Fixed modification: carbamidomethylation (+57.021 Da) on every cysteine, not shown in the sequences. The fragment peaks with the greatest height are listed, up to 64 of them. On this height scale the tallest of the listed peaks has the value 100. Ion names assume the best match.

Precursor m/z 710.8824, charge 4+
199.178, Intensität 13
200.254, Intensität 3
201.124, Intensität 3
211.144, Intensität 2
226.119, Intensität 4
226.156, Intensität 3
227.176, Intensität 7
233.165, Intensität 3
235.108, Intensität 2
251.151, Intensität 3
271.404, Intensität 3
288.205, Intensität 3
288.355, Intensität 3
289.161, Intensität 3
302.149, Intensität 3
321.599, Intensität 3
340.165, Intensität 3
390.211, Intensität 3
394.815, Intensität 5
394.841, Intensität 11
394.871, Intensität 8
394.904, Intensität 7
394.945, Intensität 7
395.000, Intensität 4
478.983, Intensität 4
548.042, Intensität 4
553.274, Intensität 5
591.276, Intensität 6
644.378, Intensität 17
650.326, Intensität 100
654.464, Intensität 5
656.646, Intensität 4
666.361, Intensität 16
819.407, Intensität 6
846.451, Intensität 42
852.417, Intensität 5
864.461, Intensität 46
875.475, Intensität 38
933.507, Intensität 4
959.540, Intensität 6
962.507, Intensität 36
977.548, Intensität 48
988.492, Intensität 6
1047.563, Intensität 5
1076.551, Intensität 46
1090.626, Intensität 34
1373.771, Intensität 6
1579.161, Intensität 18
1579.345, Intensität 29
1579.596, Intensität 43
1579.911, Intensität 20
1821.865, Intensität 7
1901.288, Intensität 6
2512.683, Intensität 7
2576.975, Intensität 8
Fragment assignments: {"y_3 +GGR": 289.161, "y_4 +T": 390.211, "y_5 +Y": 553.274, "y_6 +P": 650.326, "y_8 +PK": 875.475, "y_9 +S": 962.507, "y_10 +N": 1076.551, "y_15++": 819.407, "b_2 +FS": 235.108, "b_6": 666.361, "b_8 +PT": 864.461, "b_9 +I": 977.548, "b_10 +L": 1090.626, "b_8-H2O": 846.451, "b_9-H2O": 959.540, "PK internal": 226.156, "IL internal": 227.176, "GFP internal": 302.149}
Top hit: FSVKGFPTILIFGDNKNSPKPYTGGR (confidence 99%)
Mods: none; Calculated monoisotopic mass: 2839.5021 Da; Bonds covered: 13 of 25; From protein: protein disulfide-isomerase (A0A3Q0KSZ2); Position in protein: 89-114; Organism: Schistosoma mansoni; Observed mass: 2839.500 Da

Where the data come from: This one is from Schistosoma mansoni. The protease here was trypsin.